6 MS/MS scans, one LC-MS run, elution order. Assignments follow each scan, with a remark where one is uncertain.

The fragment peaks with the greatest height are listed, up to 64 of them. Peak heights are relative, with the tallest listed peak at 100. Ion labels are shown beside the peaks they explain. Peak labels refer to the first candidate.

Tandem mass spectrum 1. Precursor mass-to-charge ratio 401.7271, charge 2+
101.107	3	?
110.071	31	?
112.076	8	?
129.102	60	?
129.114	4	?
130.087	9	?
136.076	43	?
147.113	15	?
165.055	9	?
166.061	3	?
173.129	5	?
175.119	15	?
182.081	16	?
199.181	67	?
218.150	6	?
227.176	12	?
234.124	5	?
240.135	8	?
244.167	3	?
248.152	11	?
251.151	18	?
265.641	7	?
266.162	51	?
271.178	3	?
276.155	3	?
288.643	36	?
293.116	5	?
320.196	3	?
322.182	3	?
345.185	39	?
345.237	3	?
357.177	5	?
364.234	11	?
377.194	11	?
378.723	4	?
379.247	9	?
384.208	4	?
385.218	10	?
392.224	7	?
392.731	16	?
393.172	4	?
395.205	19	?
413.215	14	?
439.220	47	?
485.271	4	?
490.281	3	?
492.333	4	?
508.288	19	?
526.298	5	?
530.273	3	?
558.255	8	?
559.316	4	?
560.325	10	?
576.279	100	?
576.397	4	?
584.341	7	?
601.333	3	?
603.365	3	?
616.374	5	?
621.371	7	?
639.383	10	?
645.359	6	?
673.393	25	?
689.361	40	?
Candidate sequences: not identified

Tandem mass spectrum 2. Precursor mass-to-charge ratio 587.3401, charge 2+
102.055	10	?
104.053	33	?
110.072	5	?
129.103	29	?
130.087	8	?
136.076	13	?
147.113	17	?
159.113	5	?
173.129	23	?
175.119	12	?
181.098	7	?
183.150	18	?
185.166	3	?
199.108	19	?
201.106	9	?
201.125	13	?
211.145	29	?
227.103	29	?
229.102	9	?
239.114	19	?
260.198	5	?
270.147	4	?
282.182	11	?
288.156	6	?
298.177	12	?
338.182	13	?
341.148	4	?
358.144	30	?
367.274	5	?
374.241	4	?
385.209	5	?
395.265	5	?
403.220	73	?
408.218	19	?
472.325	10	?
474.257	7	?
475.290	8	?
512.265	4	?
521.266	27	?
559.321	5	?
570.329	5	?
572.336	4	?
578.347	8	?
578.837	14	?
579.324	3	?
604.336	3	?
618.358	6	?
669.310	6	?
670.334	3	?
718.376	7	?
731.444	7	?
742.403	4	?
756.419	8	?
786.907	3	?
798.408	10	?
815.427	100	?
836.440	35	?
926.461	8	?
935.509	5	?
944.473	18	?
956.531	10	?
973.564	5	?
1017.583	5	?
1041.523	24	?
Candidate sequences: not identified
A peptide near this m/z would explain some peaks: MPEPNETNLK (2+, m/z 586.79): 147.113 y1 | 229.102 b2 | 260.198 y2 | 358.144 b3 | 374.241 y3 | 475.290 y4 | 718.376 y6 | 815.427 y7 | 944.473 y8 | 1041.523 y9

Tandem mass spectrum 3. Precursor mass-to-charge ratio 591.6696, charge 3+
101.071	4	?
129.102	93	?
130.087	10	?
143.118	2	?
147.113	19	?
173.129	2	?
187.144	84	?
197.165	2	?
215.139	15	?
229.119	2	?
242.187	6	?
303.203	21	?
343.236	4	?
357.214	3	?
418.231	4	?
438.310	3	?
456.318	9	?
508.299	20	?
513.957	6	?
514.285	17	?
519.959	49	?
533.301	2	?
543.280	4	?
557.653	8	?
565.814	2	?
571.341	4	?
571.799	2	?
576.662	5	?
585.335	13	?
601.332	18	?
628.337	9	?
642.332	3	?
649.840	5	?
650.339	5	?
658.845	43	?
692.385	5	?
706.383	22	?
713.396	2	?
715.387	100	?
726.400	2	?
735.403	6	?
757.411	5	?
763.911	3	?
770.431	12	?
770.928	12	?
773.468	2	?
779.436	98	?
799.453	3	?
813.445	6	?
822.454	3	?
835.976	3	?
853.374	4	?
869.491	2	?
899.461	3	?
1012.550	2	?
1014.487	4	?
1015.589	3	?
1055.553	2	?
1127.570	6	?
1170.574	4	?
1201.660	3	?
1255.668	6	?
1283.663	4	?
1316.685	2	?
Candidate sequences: unidentified

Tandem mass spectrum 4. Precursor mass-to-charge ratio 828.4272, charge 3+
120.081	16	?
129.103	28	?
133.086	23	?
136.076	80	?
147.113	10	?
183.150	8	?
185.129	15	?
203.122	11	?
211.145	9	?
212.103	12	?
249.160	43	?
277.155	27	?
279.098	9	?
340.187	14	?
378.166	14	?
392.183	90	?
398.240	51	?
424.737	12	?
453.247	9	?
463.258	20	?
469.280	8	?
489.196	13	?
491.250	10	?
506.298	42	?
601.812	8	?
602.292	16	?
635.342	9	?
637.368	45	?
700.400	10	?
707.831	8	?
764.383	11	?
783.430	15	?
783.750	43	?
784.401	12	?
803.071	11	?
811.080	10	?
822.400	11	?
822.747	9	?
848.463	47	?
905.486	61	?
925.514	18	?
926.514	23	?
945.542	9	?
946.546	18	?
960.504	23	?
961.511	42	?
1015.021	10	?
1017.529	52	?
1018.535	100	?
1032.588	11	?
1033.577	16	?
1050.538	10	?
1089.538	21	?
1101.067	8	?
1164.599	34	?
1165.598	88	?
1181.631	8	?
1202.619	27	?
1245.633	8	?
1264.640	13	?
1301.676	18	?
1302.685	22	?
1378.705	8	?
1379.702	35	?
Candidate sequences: unassigned
A peptide near this m/z would explain some peaks: IYDVFGPVEEPYVK (2+, m/z 827.93): 147.113 y1 | 277.155 b2 | 392.183 b3 | 491.250 b4 | 506.298 y4 | 635.342 y5 | 764.383 y6 | 960.504 y8 | 1017.529 y9 | 1164.599 y10

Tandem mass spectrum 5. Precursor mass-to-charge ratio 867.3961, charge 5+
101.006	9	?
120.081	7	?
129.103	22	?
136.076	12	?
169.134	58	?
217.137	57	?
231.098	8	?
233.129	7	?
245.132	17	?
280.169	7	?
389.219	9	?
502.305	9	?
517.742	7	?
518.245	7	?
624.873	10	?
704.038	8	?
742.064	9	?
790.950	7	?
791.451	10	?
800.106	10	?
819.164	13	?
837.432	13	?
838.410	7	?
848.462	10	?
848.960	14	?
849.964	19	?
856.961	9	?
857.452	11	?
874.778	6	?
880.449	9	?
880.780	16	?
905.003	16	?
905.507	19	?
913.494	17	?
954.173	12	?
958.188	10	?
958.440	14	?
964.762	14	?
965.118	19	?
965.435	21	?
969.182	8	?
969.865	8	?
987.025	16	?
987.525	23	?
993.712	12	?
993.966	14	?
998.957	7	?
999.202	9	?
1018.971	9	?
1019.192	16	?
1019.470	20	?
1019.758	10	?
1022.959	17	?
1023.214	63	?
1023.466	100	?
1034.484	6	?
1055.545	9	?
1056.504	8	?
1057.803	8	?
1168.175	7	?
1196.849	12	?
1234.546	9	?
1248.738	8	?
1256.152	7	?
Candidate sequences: none found

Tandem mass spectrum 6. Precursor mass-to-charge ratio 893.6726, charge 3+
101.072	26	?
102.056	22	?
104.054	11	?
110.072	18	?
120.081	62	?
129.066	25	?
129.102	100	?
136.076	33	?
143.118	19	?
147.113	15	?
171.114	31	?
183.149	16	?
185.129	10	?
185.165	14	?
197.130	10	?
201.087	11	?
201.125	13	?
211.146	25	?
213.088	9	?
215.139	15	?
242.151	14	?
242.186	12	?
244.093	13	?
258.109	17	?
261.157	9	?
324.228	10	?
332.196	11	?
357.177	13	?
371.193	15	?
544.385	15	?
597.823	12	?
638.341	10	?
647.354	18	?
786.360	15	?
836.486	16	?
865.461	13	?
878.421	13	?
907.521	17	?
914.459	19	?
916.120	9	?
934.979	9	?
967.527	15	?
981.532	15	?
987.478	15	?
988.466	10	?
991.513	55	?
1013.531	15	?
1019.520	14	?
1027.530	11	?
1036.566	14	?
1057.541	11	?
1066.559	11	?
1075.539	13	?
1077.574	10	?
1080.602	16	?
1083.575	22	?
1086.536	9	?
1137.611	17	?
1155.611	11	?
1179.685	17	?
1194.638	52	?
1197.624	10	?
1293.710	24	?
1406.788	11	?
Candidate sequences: unknown

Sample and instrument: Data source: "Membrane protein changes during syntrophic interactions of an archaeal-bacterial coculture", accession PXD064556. The study covers Nitratidesulfovibrio vulgaris str. Hildenborough and Methanococcus maripaludis S2. Sample conditions: treatment: monoculture; material: whole cells; medium: CCMA medium, anaerobic, 37 °C; time: stationary phase. The protease used was trypsin. Note that the data were acquired on Orbitrap Exploris 480 with HCD fragmentation.